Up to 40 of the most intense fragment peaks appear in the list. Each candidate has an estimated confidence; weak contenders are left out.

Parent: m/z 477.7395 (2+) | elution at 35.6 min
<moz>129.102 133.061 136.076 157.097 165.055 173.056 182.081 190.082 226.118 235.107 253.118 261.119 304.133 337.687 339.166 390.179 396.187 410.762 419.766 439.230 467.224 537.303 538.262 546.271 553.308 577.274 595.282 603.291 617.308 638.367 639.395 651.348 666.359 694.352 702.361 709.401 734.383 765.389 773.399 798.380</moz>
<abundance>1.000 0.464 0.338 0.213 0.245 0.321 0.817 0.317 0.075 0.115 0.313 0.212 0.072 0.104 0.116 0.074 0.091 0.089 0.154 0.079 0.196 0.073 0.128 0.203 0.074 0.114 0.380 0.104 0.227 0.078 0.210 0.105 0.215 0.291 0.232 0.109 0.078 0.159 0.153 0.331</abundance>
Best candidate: GVM(ox)NKGVAY
Reliability: 0.99
Mods: oxidation on M3 | Calculated monoisotopic mass: 953.4641 Da | Precursor mass error: +0.4 ppm | Explained intensity: 50% | Cleavages seen: 7 of 8 | Source protein: Apoptosis-stimulating of p53 protein 1 (PPP1R13B, Q96KQ4) | Observed mass: 953.464 Da
Peak annotations: {"y1": 182.081, "y2": 253.118, "y5": 537.303, "y6": 651.348, "y7": 798.380, "b2": 157.097, "b3": 304.133, "b5": 546.271, "b6": 603.291, "b7": 702.361, "b8": 773.399, "y2-H2O": 235.107, "y7-CH4SO": 734.383, "b8-CH4SO": 709.401, "a2": 129.102, "int(M(ox)NK)": 390.179, "imm(Y)": 136.076}

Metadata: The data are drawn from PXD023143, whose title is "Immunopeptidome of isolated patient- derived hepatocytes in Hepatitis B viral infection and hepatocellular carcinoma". The sample was prepared from Homo sapiens. Conditions of this sample: extract: HLA-I bound peptides (immunoprecipitation). No protease was used to prepare these peptides. Fragmentation: HCD; instrument: Orbitrap Fusion Lumos.